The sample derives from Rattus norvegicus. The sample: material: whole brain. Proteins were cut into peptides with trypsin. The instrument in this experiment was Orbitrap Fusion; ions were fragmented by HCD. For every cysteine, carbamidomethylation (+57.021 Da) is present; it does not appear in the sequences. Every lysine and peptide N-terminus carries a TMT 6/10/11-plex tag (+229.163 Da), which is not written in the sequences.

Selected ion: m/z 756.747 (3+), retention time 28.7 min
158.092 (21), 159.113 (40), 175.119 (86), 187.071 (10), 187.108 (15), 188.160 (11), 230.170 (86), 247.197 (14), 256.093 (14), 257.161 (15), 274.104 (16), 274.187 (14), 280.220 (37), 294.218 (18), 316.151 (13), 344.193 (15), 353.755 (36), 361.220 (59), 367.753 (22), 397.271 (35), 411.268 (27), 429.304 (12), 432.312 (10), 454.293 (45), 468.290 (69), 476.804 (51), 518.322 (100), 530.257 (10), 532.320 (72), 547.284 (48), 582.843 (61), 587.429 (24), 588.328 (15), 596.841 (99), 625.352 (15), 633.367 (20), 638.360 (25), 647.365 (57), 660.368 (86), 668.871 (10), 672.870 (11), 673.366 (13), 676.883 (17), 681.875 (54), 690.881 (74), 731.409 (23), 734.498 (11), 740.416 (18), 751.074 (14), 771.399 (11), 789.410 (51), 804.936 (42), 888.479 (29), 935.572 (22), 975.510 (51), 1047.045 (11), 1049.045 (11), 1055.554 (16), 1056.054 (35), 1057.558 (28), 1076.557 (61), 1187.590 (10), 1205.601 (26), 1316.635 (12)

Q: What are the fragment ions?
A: y1 (175.12); y2 (274.19); y3 (361.22); y5 (547.28); y6 (660.37); y7 (789.41); y8 (888.48); y9 (975.51); y10 (1076.56); y11 (1205.60); b1 (587.43); b1²⁺ (294.22); b2 (734.50); b2²⁺ (367.75); b3²⁺ (411.27); b4 (935.57); b4²⁺ (468.29); b5²⁺ (532.32); b6²⁺ (596.84); b7²⁺ (647.37); b8²⁺ (690.88); b9²⁺ (740.42); b10²⁺ (804.94); y1-NH3 (158.09); y2-NH3 (257.16); y3-NH3 (344.19); y5-NH3 (530.26); y7-H2O (771.40); y11-H2O (1187.59); y12-NH3 (1316.64); b6-NH3²⁺ (588.33); b7-H2O²⁺ (638.36); b8-H2O²⁺ (681.88); b9-H2O²⁺ (731.41); parent-NH3³⁺ (751.07); int. SV-CO (159.11); int. GE (187.07); int. SV (187.11); int. GES-H2O (256.09); int. GES (274.10); int. SVE (316.15); intact tag (230.17)

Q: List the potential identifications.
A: KFSNQETSVEIGESVR, high

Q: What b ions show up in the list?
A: b1, b2, b3, b4, b5, b6, b7, b8, b9 and b10.

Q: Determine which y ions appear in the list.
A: y1, y2, y3, y5, y6, y7, y8, y9, y10 and y11.